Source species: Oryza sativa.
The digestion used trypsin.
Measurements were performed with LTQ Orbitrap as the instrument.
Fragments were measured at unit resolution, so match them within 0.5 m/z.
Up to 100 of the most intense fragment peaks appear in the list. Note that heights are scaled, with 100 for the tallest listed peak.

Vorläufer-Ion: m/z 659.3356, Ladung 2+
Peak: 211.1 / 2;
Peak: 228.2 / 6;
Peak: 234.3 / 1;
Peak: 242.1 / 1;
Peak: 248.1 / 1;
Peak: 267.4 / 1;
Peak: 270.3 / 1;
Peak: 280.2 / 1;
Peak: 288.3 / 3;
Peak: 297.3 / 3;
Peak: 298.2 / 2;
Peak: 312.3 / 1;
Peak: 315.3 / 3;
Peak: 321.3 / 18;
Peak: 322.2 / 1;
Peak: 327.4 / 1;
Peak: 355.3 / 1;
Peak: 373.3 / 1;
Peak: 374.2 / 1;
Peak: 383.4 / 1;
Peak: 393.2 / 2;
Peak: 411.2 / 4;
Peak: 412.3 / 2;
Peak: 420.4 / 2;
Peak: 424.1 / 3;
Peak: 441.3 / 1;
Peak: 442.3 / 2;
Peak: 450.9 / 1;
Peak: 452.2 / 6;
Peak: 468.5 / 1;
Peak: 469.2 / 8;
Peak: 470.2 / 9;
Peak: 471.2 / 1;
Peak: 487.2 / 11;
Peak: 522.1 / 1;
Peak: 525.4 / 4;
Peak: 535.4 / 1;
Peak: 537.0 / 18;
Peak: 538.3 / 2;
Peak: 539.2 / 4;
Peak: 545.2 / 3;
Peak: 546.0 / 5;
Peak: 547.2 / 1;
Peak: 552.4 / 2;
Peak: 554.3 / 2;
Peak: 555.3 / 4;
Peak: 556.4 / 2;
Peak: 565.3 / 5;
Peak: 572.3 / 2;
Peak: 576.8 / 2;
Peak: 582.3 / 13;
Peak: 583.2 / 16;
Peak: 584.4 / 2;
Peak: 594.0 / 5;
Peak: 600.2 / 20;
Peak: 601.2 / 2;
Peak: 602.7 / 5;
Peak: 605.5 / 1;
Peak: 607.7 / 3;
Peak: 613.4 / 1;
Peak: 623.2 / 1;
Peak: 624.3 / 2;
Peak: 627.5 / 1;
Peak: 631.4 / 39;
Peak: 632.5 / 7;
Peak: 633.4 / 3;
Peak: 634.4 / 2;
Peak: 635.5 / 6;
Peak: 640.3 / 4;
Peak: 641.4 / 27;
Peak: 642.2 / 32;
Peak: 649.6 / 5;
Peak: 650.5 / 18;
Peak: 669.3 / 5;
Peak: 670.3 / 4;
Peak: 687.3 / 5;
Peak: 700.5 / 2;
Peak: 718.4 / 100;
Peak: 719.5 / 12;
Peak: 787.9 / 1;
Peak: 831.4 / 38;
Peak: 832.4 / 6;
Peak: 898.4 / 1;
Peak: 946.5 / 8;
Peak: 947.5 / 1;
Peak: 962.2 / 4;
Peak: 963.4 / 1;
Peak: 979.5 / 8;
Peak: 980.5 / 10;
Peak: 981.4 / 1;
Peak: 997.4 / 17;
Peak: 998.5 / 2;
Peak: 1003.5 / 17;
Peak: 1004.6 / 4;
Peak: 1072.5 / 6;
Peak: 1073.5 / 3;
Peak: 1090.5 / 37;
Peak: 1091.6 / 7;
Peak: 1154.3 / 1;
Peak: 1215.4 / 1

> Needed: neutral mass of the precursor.
The expression (m/z − 1.00728) × 2 evaluates to 1316.657 Da.

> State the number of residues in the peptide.
A total of 13 residues.

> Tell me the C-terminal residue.
Lysine (K)

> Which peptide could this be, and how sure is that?
LNSGDISPNVSSK (confidence 0.99)

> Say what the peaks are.
718.4 (y7), 631.4 (y6), 831.4 (y8), 1090.5 (y11), 600.2 (b6), 321.3 (y3), 537.0 (y11-H2O++), 650.5 (precursor-H2O++), 1003.5 (y10), 997.4 (b10), 583.2 (b6-NH3), 582.3 (b6-H2O), 719.5 (y7 isotope), 487.2 (b5), 980.5 (b10-NH3), 470.2 (b5-NH3), 469.2 (b5-H2O), 946.5 (y9), 979.5 (b10-H2O), 632.5 (y6 isotope), 1091.6 (y11 isotope), 832.4 (y8 isotope), 228.2 (b2), 1072.5 (y11-H2O), 669.3 (b7-H2O), 687.3 (b7), 1004.6 (y10 isotope), 315.3 (b3), 572.3 (a6), 211.1 (b2-NH3), 420.4 (y4), 601.2 (b6 isotope), 998.5 (b10 isotope), 584.4 (b6-NH3 isotope), 981.4 (b10-NH3 isotope), 947.5 (y9 isotope), 471.2 (b5-NH3 isotope)

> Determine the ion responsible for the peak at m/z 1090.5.
Ion: y11. m/z: 1090.5. Corresponds to the last 11 residues (SGDISPNVSSK), charge 1+.

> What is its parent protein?
Os07g0657200 protein (Os07g0657200, Q0D3Z9), residues 1065 to 1077 (other genes whose proteins hold it: 2).